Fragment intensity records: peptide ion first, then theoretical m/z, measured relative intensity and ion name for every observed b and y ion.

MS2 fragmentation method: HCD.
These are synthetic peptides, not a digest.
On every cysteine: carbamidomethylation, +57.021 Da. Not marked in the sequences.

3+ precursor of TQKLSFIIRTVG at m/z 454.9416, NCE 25
peak 175.1077 1 y2+
peak 230.1135 7 b2+
peak 273.1739 4 y5++
peak 279.6659 1 b5++
peak 329.7159 6 y6++
peak 353.2001 6 b6++
peak 358.2085 1 b3+
peak 403.2502 1 y7++
peak 409.7422 3 b7++
peak 432.2565 18 y4+
peak 471.2926 3 b4+
peak 544.3348 4 b9++
peak 545.3406 100 y5+
peak 558.3246 6 b5+
peak 567.3557 15 y10++
peak 594.8586 16 b10++
peak 631.3850 6 y11++
peak 644.3928 3 b11++
peak 658.4246 35 y6+
peak 705.3930 29 b6+
peak 805.4930 5 y7+
peak 818.4771 5 b7+
peak 892.5251 3 y8+
peak 1005.6091 2 y9+

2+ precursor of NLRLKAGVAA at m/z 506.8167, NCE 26
peak 161.0921 38 y2+
peak 228.1343 26 b2+
peak 260.1605 5 y3+
peak 313.2108 2 b5++
peak 317.1819 4 y4+
peak 348.7294 5 b6++
peak 377.2401 7 b7++
peak 384.2354 20 b3+
peak 388.2191 6 y5+
peak 393.2532 3 y8++
peak 426.7743 93 b8++
peak 449.7953 3 y9++
peak 462.2929 100 b9++
peak 497.3195 17 b4+
peak 516.3140 3 y6+
peak 625.4144 50 b5+
peak 629.3981 6 y7+
peak 696.4515 39 b6+
peak 753.4730 15 b7+
peak 785.4992 5 y8+
peak 852.5414 34 b8+
peak 923.5785 2 b9+

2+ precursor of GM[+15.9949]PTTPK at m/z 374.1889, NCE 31
peak 147.1128 12 y1+
peak 205.0641 25 b2+
peak 244.1656 100 y2+
peak 272.1605 14 y5++
peak 345.2133 24 y3+
peak 446.2609 8 y4+
peak 543.3137 82 y5+

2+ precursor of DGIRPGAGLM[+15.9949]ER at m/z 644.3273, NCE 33
peak 175.1190 16 y1+
peak 286.1397 3 b3+
peak 304.1616 1 y2+
peak 419.2325 1 b9++
peak 423.7105 4 y8++
peak 442.2408 12 b4+
peak 492.7502 1 b10++
peak 501.7611 1 y9++
peak 558.3032 1 y10++
peak 586.8138 100 y11++
peak 621.3025 1 y5+
peak 667.3522 1 b7+
peak 724.3737 3 b8+
peak 749.3610 1 y7+
peak 837.4577 6 b9+
peak 846.4138 13 y8+
peak 984.4931 1 b10+
peak 1113.5358 3 b11+

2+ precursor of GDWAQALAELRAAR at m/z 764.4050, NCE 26
peak 175.1190 8 y1+
peak 246.1561 1 y2+
peak 317.1932 2 y3+
peak 359.1350 4 b3+
peak 430.1721 3 b4+
peak 549.8226 2 y10++
peak 558.2307 1 b5+
peak 585.3411 2 y11++
peak 586.3784 5 y5+
peak 629.2678 3 b6+
peak 678.3807 100 y12++
peak 786.4581 3 y7+
peak 813.3890 2 b8+
peak 899.5421 1 y8+
peak 942.4316 2 b9+
peak 970.5792 1 y9+
peak 1211.6167 1 b11+
peak 1353.6909 5 b13+

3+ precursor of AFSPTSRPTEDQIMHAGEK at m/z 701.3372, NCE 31
peak 147.1128 8 y1+
peak 219.1128 33 b2+
peak 306.1448 11 b3+
peak 333.1768 6 y3+
peak 393.2024 2 y7++
peak 404.2140 14 y4+
peak 541.2729 13 y5+
peak 672.3134 18 y6+
peak 756.3672 2 y13++
peak 785.3975 8 y7+
peak 799.8832 10 y14++
peak 850.4070 29 y15++
peak 885.4174 5 b16++
peak 898.9334 97 y16++
peak 913.4560 7 y8+
peak 942.4495 100 y17++
peak 1015.9836 2 y18++

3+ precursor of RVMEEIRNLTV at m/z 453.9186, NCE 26
peak 118.0863 34 y1+
peak 219.1339 13 y2+
peak 387.2173 6 b3+
peak 457.7475 6 b7++
peak 514.7689 64 b8++
peak 516.2599 8 b4+
peak 571.3110 92 b9++
peak 621.8348 100 b10++
peak 645.3025 11 b5+